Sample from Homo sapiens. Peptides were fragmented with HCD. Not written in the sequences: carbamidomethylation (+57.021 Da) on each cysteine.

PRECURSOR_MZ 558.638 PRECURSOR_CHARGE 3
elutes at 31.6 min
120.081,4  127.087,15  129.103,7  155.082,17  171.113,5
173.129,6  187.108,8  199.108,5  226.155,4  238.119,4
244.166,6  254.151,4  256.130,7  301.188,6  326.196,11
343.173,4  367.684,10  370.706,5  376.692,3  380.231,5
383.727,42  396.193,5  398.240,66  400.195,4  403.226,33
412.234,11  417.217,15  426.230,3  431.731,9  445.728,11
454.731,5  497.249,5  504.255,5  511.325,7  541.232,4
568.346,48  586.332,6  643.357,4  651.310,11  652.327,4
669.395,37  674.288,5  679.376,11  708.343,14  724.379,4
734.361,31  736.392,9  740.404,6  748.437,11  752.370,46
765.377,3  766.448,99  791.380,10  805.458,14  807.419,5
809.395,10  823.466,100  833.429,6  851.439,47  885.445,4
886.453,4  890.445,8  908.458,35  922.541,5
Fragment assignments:
m/z 823.466: y9
m/z 766.448: y8
m/z 398.240: y4
m/z 568.346: y6
m/z 851.439: b9
m/z 752.370: b8
m/z 383.727: y8^2
m/z 669.395: y7
m/z 908.458: b10
m/z 734.361: b8-H2O
m/z 155.082: internal GP
m/z 417.217: b9-H2O^2
m/z 127.087: internal GP-CO
m/z 805.458: y9-H2O
m/z 326.196: y7-H2O^2
m/z 445.728: b10-H2O^2
m/z 412.234: y9^2
m/z 748.437: y8-H2O
m/z 367.684: b8-H2O^2
m/z 890.445: b10-H2O
m/z 256.130: internal PGT
m/z 511.325: y5
m/z 129.103: y1-H2O
m/z 244.166: y2
m/z 833.429: b9-H2O
m/z 301.188: y3
m/z 380.231: y4-H2O
m/z 171.113: internal GL
m/z 454.731: b10^2
m/z 199.108: internal PT
m/z 497.249: b5
m/z 922.541: y10
m/z 343.173: b3
m/z 226.155: y2-H2O
m/z 724.379: a8
m/z 254.151: internal VGP
m/z 238.119: internal PGT-H2O
m/z 400.195: b4
m/z 376.692: b8^2
Candidate sequences:
1. GERGPPGTVGPTGLPGPK (confidence 0.99)
Formula: C73H120N22O23
Share of listed intensity explained: 80%
Species: Homo sapiens
Neutral mass: 1672.892 Da
Order taken from the database: G1-R3, P6-T8, P17-K18